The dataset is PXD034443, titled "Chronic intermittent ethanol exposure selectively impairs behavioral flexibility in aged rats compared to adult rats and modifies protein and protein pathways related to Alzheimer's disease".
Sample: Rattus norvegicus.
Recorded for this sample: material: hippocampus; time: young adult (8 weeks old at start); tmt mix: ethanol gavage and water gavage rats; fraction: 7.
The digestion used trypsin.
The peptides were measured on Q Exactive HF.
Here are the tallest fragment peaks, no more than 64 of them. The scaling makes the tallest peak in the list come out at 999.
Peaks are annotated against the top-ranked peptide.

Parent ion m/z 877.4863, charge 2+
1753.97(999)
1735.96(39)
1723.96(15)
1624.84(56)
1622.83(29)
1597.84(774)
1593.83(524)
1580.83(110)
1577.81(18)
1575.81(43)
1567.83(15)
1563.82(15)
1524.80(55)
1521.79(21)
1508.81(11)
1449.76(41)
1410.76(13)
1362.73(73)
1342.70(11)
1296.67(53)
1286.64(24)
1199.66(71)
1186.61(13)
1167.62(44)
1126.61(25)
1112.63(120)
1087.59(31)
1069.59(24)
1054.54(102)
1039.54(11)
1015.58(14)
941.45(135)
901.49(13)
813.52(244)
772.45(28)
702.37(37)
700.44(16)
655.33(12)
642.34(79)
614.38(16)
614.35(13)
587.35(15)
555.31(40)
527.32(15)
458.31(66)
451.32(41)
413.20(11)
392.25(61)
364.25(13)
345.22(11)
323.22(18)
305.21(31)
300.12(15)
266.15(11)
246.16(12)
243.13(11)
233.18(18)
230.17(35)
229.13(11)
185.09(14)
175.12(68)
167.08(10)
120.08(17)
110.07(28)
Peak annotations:
m/z 175.12: y1
m/z 246.16: y2
m/z 345.22: y3
m/z 458.31: y4
m/z 587.35: y5
m/z 700.44: y6
m/z 813.52: y7
m/z 1015.58: y9
m/z 1112.63: y10
m/z 1199.66: y11
m/z 1362.73: y12
m/z 392.25: b1
m/z 555.31: b2
m/z 642.34: b3
m/z 941.45: b6
m/z 1054.54: b7
m/z 1167.62: b8
m/z 1296.67: b9
m/z 1508.81: b11
m/z 229.13: y2-17
m/z 364.25: a1
m/z 527.32: a2
m/z 614.35: a3
m/z 1753.97: prec
m/z 300.12: internal PSD
m/z 413.20: internal PSDL
m/z 655.33: internal PSDLIE
m/z 305.21: whole tag
Best match: [TMTpro]-SYSPSDLIELVAR
P(correct): 99%
Mods: a TMTpro tag on the N-terminus
Molecular formula: C72[13C]7H129N17[15N]2O25
Cleavages seen: 11 of 12
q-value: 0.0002
Neutral mass: 1752.958 Da
Order taken from the database: S5-D6